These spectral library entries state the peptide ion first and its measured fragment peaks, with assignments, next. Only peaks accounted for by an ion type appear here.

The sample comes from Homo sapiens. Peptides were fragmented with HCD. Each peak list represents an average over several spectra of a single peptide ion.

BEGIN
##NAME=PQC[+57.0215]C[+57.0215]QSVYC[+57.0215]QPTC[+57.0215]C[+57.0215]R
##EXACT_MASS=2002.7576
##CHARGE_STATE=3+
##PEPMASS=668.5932
peak	Ion m/z	norm. int. (%)	Annotation
1	101.071	3	imm Q
2	133.043	23	imm C(cam)
3	175.119	5	y1
4	226.119	4	b2
5	289.097	9	internal-QC[+57.0215]
6	318.124	2	y2-NH3
7	321.069	9	internal-C[+57.0215]C[+57.0215]
8	335.150	5	y2
9	347.144	16	y5²⁺
10	386.150	8	b3
11	402.170	2	y6-H2O²⁺
12	449.128	12	internal-QC[+57.0215]C[+57.0215]
13	478.156	2	y3-NH3
14	482.677	2	y7-NH3²⁺
15	495.181	7	y3
16	518.187	2	a4
17	546.181	7	b4
18	596.229	10	y4
19	674.240	10	b5
20	675.266	4	y5-H2O
21	676.253	5	y5-NH3
22	693.282	100	y5
23	743.261	13	b6-H2O
24	761.272	13	b6
25	803.329	2	y6-H2O
26	804.314	7	y6-NH3
27	821.341	11	y6
28	842.331	9	b7-H2O
29	860.340	10	b7
30	964.347	3	y7-NH3
31	981.371	11	y7
END
Certainty: 99%

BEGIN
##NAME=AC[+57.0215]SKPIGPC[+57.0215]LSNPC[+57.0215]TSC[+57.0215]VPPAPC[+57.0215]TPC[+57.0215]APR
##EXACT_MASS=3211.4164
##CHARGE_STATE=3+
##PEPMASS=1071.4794
peak	Ion m/z	norm. int. (%)	Annotation
1	133.043	2	imm C(cam)
2	195.113	2	internal-PP
3	198.124	1	internal-SK-H2O
4	216.135	4	internal-SK
5	230.096	2	internal-PC[+57.0215]-CO
6	232.076	1	b2
7	255.146	1	y2-NH3
8	258.092	6	internal-PC[+57.0215]
9	266.151	8	internal-PPA
10	272.173	2	y2
11	315.112	1	internal-GPC[+57.0215]
12	319.107	2	b3
13	341.129	2	internal-PC[+57.0215]T-H2O
14	359.140	5	internal-PC[+57.0215]T
15	376.166	1	internal-C[+57.0215]SK
16	446.172	2	internal-PC[+57.0215]TS
17	447.203	1	b4
18	479.717	9	y8²⁺
19	515.234	2	y9²⁺
20	563.763	4	y10²⁺
21	572.251	1	internal-PC[+57.0215]LSN
22	600.293	8	y5
23	606.204	1	internal-PC[+57.0215]TSC[+57.0215]
24	612.289	100	y11²⁺
25	624.284	1	internal-PPAPC[+57.0215]T
26	638.335	2	internal-PIGPC[+57.0215]L
27	657.342	5	b6
28	691.834	1	b13²⁺
29	701.344	3	y6
30	705.273	2	internal-PC[+57.0215]TSC[+57.0215]V
31	714.362	3	b7
32	822.375	1	b15²⁺
33	856.884	1	b16-H2O²⁺
34	861.373	1	y7
35	936.904	1	b17-H2O²⁺
36	958.427	23	y8
37	995.437	1	b18²⁺
38	1029.464	3	y9
39	1084.524	2	b10
40	1126.517	13	y10
41	1171.561	1	b11
42	1223.570	75	y11
43	1268.588	2	b12-NH3
44	1285.606	10	b12
45	1322.645	2	y12
46	1323.641	2	y12 iso1
END
Certainty: 99%